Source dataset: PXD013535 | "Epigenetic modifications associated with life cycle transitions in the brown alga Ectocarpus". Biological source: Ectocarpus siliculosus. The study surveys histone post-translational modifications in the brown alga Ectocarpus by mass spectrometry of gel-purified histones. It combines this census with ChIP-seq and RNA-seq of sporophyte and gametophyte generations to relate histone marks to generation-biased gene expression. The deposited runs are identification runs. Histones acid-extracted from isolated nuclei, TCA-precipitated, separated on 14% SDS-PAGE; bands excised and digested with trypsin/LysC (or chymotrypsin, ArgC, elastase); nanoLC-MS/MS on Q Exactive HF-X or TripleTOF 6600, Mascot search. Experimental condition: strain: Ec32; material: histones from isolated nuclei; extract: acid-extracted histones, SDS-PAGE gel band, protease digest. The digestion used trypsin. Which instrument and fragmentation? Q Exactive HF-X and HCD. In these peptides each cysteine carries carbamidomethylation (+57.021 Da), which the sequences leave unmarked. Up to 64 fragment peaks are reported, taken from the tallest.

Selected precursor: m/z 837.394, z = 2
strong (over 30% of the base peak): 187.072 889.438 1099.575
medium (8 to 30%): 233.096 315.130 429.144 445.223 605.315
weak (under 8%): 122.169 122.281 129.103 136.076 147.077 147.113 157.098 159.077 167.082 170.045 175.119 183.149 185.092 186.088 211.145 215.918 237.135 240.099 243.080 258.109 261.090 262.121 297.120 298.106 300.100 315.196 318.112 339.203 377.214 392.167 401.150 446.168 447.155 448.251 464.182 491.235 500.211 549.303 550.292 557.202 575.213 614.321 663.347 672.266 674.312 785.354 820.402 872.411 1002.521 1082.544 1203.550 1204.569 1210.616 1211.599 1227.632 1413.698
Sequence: EMGEQPLPENTATTR
Confidence: 99%
Mods: none
Formula: C68H112N20O27S
Calculated mass: 1672.7726 Da
Intensity explained: 84%
Bond coverage: 11 of 14
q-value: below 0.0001
Source protein: ADP ribosyltransferase domain-containing protein (Esi_0125_0013, D7FIZ4)
Location: 78-92
Taxon: Ectocarpus siliculosus
Precursor neutral mass: 1672.773 Da
Stretches of unproven order: E1-M2, P8-E9
Assignments: 175.12: y1, 377.21: y3, 448.25: y4, 549.30: y5, 663.35: y6, 889.44: y8, 445.22: y8^2+, 1002.52: y9, 1099.58: y10, 550.29: y10^2+, 1227.63: y11, 614.32: y11^2+, 1413.70: y13, 261.09: b2, 318.11: b3, 447.16: b4, 575.21: b5, 672.27: b6, 785.35: b7, 872.41: y8-NH3, 1082.54: y10-NH3, 1210.62: y11-NH3, 605.32: y11-H2O^2+, 243.08: b2-H2O, 300.10: b3-H2O, 429.14: b4-H2O, 557.20: b5-H2O, 233.10: a2, 159.08: int(GE-CO), 183.15: int(PL-CO), 187.07: int(GE), 211.15: int(PL), 240.10: int(EQ-H2O), 258.11: int(EQ), 297.12: int(GEQ-H2O), 315.13: int(GEQ), 339.20: int(QPL), 446.17: int(MGEQ)